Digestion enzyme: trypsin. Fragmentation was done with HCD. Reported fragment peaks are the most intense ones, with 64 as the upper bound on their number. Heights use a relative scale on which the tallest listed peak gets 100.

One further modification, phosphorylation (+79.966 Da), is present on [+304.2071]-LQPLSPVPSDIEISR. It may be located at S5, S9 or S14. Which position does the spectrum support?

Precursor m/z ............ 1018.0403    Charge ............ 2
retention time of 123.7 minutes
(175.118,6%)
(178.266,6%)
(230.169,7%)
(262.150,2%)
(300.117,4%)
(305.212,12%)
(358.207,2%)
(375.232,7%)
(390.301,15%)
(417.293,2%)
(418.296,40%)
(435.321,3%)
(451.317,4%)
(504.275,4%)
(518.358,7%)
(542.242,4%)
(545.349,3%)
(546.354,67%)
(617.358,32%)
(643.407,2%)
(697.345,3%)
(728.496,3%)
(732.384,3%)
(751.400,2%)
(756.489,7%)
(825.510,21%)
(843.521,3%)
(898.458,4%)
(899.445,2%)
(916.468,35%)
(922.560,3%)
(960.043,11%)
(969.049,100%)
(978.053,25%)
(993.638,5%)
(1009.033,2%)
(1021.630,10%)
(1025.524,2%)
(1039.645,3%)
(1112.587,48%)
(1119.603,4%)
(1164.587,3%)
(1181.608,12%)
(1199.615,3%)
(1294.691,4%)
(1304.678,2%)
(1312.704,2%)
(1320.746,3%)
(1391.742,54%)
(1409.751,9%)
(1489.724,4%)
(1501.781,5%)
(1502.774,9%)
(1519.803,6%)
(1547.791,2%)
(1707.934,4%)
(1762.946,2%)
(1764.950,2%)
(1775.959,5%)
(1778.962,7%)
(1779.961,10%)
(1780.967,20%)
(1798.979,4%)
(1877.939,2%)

For y_8 at 916.468, y_10 at 1112.587 and b_7 at 1119.603, S5 gives a match and placement on S9 gives none. Ion evidence (y_5 at 617.358, y_8 at 916.468 and y_10 at 1112.587) fits S5, not S14. Modified at S5: [+304.2071]-LQPLS[+79.9663]PVPSDIEISR.

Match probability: 0.99
Matched peaks: 969.049 (precursor-H3PO4++), 546.354 (b_2), 1391.742 (y_13-H3PO4), 1112.587 (y_10), 418.296 (b_1), 916.468 (y_8), 617.358 (y_5), 825.510 (b_5-H3PO4), 390.301 (a_1), 1181.608 (y_11-H3PO4), 305.212 (cleaved tag), 1021.630 (b_7-H3PO4), 518.358 (a_2), 375.232 (y_3), 756.489 (b_4), 175.118 (y_1), 1519.803 (y_14-H3PO4), 542.242 (int PSDIE), 300.117 (int PSD), 1119.603 (b_7), 504.275 (y_4), 1294.691 (y_12-H3PO4), 898.458 (y_8-H2O), 1489.724 (y_13), 922.560 (b_6-H3PO4), 728.496 (a_4), 1320.746 (b_10-H3PO4), 732.384 (y_6), 899.445 (y_8-NH3), 1009.033 (precursor-H2O++), 262.150 (y_2), 643.407 (b_3), 358.207 (y_3-NH3)